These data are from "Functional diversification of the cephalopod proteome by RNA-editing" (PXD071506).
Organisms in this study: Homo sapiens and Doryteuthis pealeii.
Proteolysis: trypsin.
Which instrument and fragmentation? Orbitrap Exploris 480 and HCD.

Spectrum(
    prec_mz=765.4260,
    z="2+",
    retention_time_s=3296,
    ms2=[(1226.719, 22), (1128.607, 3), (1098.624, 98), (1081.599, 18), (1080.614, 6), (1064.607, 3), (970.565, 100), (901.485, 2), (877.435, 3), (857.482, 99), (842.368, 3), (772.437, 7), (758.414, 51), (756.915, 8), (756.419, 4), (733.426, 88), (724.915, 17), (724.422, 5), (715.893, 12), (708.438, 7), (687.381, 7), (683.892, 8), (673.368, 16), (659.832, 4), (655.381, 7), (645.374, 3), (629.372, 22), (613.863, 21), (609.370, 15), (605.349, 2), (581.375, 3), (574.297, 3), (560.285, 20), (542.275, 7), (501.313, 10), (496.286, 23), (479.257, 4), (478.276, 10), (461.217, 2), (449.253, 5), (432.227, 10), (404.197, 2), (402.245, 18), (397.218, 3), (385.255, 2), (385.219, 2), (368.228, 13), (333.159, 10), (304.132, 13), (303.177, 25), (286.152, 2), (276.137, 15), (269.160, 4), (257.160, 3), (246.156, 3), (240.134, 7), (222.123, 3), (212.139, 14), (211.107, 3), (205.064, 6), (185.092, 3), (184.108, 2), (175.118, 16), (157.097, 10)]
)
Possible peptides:
- VGM(ox)KQIVEQVVGAR	secure
Matched intensity: 91%; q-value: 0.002; Stretches of unproven order: none
Labelled peaks:
y1 175.118
y2 246.156
y3 303.177
y4 402.245
y5 501.313
y6 629.372
y7 758.414
y8 857.482
y9 970.565
y10 1098.624
y11 1226.719
y11^2+ 613.863
y12^2+ 687.381
y13^2+ 715.893
b2 157.097
b3 304.132
b4 432.227
b5 560.285
b6 673.368
b7 772.437
b8 901.485
b10 1128.607
y3-17 286.152
y4-17 385.219
y10-18 1080.614
y10-17 1081.599
y11-17^2+ 605.349
y12-64^2+ 655.381
y13-64^2+ 683.892
b3-64 240.134
b4-64 368.228
b5-64 496.286
b5-18 542.275
b6-64 609.370
b7-64 708.438
b10-64 1064.607
a3 276.137
a6 645.374
prec-64^2+ 733.426
prec-18^2+ 756.419
prec-17^2+ 756.915
int GM(ox) 205.064
int KQ 257.160
int GM(ox)K 333.159
int M(ox)KQ 404.197
int GM(ox)KQ 461.217